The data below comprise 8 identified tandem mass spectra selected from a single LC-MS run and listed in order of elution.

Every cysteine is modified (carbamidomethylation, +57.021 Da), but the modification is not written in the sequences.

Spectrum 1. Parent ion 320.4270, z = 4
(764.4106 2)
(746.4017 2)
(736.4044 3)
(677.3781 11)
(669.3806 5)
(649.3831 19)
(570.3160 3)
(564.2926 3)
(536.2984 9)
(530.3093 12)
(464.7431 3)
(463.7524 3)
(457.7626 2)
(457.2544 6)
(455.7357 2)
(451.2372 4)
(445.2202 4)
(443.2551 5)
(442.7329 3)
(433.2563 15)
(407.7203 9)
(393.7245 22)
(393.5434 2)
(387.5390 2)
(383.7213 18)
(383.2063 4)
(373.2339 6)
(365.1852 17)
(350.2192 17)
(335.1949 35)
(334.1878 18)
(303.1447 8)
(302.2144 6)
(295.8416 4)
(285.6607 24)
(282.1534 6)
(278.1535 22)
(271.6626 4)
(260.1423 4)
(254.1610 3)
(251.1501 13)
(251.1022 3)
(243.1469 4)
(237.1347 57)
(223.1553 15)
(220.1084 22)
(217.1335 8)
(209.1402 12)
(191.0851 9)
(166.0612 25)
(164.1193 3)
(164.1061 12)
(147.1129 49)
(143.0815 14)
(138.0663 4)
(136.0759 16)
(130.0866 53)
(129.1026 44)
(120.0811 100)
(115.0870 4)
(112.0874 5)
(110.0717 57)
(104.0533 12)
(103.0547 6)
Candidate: VHLYRPFSMK at M+1 - 99%
Modifications: none | Calculated mass: 1276.6750 Da | Share of listed intensity explained: 70% | Cleavages seen: 9 of 9
Annotated peaks: 104.0533 imm M | 110.0717 imm H | 112.0874 imm R-NH3 | 120.0811 imm F | 129.1026 y1-H2O | 130.0866 y1-NH3 | 136.0759 imm Y | 147.1129 y1 | 209.1402 a2 | 223.1553 int(HL-CO) | 237.1347 b2 | 251.1501 int(HL) | 254.1610 int(RP) | 260.1423 y2-H2O | 278.1535 y2 | 334.1878 b8³⁺ | 335.1949 b5²⁺ | 350.2192 b3 | 365.1852 y3 | 383.2063 y6²⁺ | 383.7213 b6²⁺ | 393.5434 y9³⁺ | 433.2563 int(LYR) | 455.7357 y7-H2O²⁺ | 457.2544 b7²⁺ | 464.7431 y7²⁺ | 530.3093 int(LYRP) | 564.2926 int(YRPF) | 570.3160 int(HLYR) | 669.3806 b5

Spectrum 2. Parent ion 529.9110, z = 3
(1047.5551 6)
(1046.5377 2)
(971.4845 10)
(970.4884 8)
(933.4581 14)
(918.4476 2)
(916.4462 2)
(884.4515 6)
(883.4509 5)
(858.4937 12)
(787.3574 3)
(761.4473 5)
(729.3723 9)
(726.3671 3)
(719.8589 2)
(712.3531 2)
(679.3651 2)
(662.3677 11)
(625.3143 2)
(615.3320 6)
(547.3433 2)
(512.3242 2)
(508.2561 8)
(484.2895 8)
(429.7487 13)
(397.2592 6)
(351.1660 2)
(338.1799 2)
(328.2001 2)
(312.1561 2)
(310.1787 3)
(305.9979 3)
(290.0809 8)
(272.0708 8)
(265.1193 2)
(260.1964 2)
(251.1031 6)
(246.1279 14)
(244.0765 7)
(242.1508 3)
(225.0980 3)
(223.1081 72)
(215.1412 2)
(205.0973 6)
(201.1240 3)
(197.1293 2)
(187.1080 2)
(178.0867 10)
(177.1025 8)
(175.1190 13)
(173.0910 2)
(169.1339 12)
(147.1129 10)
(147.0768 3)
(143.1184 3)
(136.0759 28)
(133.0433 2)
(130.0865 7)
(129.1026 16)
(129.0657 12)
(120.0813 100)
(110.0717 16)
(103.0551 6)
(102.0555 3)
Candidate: SYECIGFNMSHLK at M+2 - 99%
Modifications: only the fixed ones | Calculated mass: 1584.7065 Da | Share of listed intensity explained: 63% | Cleavages seen: 9 of 12
Annotated peaks: 102.0555 imm E | 110.0717 imm H | 120.0813 imm F | 129.1026 y1-H2O | 130.0865 y1-NH3 | 133.0433 imm C(cam) | 136.0759 imm Y | 147.1129 y1 | 177.1025 int(GF-CO) | 205.0973 int(GF) | 223.1081 a2 | 225.0980 int(SH) | 251.1031 b2 | 260.1964 y2 | 272.0708 int(EC-H2O) | 290.0809 int(EC) | 338.1799 int(SHL) | 397.2592 y3 | 484.2895 y4 | 615.3320 y5 | 712.3531 y6-NH3 | 729.3723 y6 | 916.4462 y8-NH3 | 933.4581 y8 | 1046.5377 y9

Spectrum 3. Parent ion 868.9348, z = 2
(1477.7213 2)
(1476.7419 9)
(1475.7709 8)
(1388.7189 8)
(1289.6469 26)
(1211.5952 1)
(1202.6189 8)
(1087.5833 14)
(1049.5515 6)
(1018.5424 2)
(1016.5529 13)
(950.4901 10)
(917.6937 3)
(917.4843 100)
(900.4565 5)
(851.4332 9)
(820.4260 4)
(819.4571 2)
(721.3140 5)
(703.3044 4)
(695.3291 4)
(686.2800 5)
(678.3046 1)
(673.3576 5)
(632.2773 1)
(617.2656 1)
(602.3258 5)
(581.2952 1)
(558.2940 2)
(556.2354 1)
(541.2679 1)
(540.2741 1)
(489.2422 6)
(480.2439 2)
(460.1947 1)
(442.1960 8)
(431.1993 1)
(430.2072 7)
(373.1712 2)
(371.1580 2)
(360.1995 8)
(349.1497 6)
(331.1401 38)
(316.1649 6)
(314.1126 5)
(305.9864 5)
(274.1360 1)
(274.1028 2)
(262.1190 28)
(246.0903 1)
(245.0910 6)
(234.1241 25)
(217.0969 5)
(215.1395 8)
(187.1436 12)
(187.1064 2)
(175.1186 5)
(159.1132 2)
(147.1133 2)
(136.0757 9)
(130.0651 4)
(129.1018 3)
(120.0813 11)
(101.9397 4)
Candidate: NFSVSN(deam)AVPFAIEANR - 99%
Modifications: deamidation on N6 | Calculated mass: 1735.8529 Da | Share of listed intensity explained: 71% | Cleavages seen: 13 of 15
Annotated peaks: 120.0813 imm F | 159.1132 int(SV-CO) | 175.1186 y1 | 187.1064 int(SV) | 234.1241 a2 | 245.0910 b2-NH3 | 262.1190 b2 | 274.1028 int(SN(deam)A) | 316.1649 int(PFA) | 331.1401 b3-H2O | 349.1497 b3 | 360.1995 y3 | 373.1712 int(VSN(deam)A) | 430.2072 b4-H2O | 489.2422 y4 | 558.2940 int(PFAIE) | 602.3258 y5 | 673.3576 y6 | 703.3044 b7-H2O | 721.3140 b7 | 820.4260 y7 | 900.4565 y8-NH3 | 917.4843 y8 | 1016.5529 y9 | 1087.5833 y10 | 1202.6189 y11 | 1289.6469 y12 | 1388.7189 y13

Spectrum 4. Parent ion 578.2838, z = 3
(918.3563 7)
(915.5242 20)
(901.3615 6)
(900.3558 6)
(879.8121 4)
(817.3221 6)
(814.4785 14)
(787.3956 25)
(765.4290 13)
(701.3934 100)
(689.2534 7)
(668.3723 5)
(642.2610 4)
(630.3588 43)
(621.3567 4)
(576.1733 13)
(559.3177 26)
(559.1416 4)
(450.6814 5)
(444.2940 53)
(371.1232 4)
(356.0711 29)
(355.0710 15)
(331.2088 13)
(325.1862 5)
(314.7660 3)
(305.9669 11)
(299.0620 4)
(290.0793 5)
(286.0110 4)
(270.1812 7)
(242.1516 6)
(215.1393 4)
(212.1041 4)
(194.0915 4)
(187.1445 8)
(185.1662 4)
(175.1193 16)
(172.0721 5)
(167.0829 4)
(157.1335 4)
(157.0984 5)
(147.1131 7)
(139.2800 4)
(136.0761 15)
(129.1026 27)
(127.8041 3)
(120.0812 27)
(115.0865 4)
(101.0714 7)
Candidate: NGDCELQTIAADLGVR at M+1 - 99%
Modifications: only the fixed ones | Calculated mass: 1730.8257 Da | Share of listed intensity explained: 65% | Cleavages seen: 11 of 15
Annotated peaks: 101.0714 imm Q | 129.1026 int(GV-CO) | 157.0984 int(GV) | 172.0721 b2 | 175.1193 y1 | 187.1445 int(TI-CO) | 215.1393 int(TI) | 242.1516 int(LQ) | 270.1812 int(LGV) | 290.0793 int(CE) | 331.2088 y3 | 444.2940 y4 | 559.1416 b5-NH3 | 559.3177 y5 | 576.1733 b5 | 630.3588 y6 | 689.2534 b6 | 701.3934 y7 | 814.4785 y8 | 817.3221 b7 | 900.3558 b8-H2O | 901.3615 b8-H2O iso1 | 915.5242 y9 | 918.3563 b8

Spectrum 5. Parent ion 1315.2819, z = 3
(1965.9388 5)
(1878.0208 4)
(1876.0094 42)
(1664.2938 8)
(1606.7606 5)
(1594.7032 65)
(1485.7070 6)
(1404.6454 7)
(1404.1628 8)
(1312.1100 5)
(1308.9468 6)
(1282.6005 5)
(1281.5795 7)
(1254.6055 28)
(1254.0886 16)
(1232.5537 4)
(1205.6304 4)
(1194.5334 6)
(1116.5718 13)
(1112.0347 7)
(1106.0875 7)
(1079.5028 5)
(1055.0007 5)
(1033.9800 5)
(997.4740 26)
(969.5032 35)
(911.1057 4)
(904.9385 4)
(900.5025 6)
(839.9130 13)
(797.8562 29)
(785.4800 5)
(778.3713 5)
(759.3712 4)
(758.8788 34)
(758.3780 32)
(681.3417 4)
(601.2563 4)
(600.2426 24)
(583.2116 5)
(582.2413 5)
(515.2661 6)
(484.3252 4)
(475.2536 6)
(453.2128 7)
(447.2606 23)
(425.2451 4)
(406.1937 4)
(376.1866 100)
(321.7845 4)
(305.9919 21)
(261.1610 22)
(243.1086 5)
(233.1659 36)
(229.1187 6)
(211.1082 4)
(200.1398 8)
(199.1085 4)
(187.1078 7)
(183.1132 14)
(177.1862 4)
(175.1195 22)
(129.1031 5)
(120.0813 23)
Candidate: QVNQM(ox)INEYALDGIDIDWEYPGSSASGITSRPQDR at M+2 - 85%
Modifications: oxidation on M5 | Calculated mass: 3940.8174 Da | Share of listed intensity explained: 22% | Cleavages seen: 10 of 34
Annotated peaks: 175.1195 y1 | 200.1398 a2 | 211.1082 b2-NH3 | 453.2128 b4-NH3 | 515.2661 y4 | 600.2426 b5-NH3 | 681.3417 y13²⁺ | 758.3780 y6 | 839.9130 y16²⁺ | 997.4740 y18²⁺ | 1055.0007 y19²⁺ | 1116.5718 y10 | 1254.0886 y23²⁺ | 1308.9468 p-NH3³⁺ | 1606.7606 y29²⁺

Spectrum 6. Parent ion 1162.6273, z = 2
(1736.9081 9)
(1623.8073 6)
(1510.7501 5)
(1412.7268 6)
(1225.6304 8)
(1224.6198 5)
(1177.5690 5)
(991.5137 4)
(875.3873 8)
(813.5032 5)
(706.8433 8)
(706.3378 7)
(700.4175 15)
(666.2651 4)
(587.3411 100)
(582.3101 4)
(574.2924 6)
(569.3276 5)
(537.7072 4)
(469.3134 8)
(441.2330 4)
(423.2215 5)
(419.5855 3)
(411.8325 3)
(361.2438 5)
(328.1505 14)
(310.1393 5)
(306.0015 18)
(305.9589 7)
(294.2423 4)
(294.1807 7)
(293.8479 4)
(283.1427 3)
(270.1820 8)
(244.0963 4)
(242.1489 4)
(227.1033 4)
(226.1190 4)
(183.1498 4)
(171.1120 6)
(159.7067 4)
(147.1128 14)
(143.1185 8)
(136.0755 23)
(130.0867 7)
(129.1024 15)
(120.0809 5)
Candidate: KGLAVEETYADYAVLIPETIK at M+1 - 90%
Modifications: none | Calculated mass: 2322.2359 Da | Share of listed intensity explained: 69% | Cleavages seen: 9 of 20
Annotated peaks: 129.1024 y1-H2O | 130.0867 y1-NH3 | 136.0755 imm Y | 143.1185 int(GL-CO) | 147.1128 y1 | 171.1120 int(GL) | 227.1033 int(PE) | 242.1489 int(GLA) | 310.1393 int(PET-H2O) | 328.1505 int(PET) | 361.2438 y3 | 441.2330 int(IPET) | 469.3134 b5 | 569.3276 y5-H2O | 587.3411 y5 | 700.4175 y6 | 706.3378 b13²⁺ | 706.8433 b13²⁺ iso1 | 813.5032 y7 | 991.5137 b9 | 1177.5690 b11 | 1510.7501 b14 | 1623.8073 b15 | 1736.9081 b16

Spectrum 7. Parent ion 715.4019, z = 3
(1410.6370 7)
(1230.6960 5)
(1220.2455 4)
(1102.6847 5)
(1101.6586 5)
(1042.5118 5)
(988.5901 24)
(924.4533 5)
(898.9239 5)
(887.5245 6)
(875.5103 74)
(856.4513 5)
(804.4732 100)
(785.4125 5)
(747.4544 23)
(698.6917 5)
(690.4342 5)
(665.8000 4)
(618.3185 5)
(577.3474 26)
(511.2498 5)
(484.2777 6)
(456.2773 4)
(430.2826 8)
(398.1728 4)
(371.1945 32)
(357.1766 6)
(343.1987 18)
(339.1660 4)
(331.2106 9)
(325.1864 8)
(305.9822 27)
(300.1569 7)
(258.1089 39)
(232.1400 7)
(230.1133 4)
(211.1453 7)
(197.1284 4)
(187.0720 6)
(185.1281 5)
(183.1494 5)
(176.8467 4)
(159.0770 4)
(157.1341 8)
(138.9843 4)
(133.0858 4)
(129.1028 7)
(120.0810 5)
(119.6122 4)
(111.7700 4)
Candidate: ADAIISAGNTGALLAGGLFVVGR at M+1 - 99%
Modifications: none | Calculated mass: 2142.1797 Da | Share of listed intensity explained: 72% | Cleavages seen: 14 of 22
Annotated peaks: 120.0810 imm F | 157.1341 int(AI-CO) | 159.0770 a2 | 185.1281 int(AI) | 187.0720 b2 | 230.1133 a3 | 232.1400 y2 | 258.1089 b3 | 300.1569 int(DAI) | 331.2106 y3 | 343.1987 a4 | 371.1945 b4 | 430.2826 y4 | 484.2777 b5 | 577.3474 y5 | 690.4342 y6 | 747.4544 y7 | 804.4732 y8 | 875.5103 y9 | 988.5901 y10 | 1042.5118 b12

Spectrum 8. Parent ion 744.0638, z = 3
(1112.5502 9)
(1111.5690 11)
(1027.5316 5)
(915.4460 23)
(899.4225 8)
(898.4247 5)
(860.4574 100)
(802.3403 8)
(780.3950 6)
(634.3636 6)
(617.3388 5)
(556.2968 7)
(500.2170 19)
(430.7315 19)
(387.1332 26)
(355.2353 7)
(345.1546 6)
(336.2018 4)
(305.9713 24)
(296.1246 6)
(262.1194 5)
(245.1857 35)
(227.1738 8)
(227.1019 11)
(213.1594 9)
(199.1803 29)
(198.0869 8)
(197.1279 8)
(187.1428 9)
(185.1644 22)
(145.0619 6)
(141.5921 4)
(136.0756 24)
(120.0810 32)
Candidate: LLQFDYIFNTIPECILTK at M+2 - 90%
Modifications: only the fixed ones | Calculated mass: 2227.1599 Da | Share of listed intensity explained: 58% | Cleavages seen: 6 of 17
Annotated peaks: 120.0810 imm F | 136.0756 imm Y | 199.1803 a2 | 227.1019 int(PE) | 227.1738 b2 | 262.1194 int(FN) | 355.2353 b3 | 387.1332 int(PEC) | 430.7315 y7²⁺ | 500.2170 int(IPEC) | 617.3388 b5 | 634.3636 y5 | 780.3950 b6 | 860.4574 y7

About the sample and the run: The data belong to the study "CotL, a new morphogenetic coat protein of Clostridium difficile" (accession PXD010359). The material is from Clostridioides difficile 630. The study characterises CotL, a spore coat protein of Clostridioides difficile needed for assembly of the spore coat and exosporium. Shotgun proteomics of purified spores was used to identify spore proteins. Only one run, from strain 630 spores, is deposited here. Spore protein pellets in 8 M urea/100 mM NH4HCO3, sonicated, reduced (TCEP), alkylated (iodoacetamide), digested with Lys-C then trypsin, C18 desalted; nLC-1000 coupled to Q Exactive HF, DDA. Sample details: strain: 630; material: spores; extract: total spore proteins, urea 8 M. enzyme=trypsin. MS instrument: Q Exactive HF | fragmentation: HCD.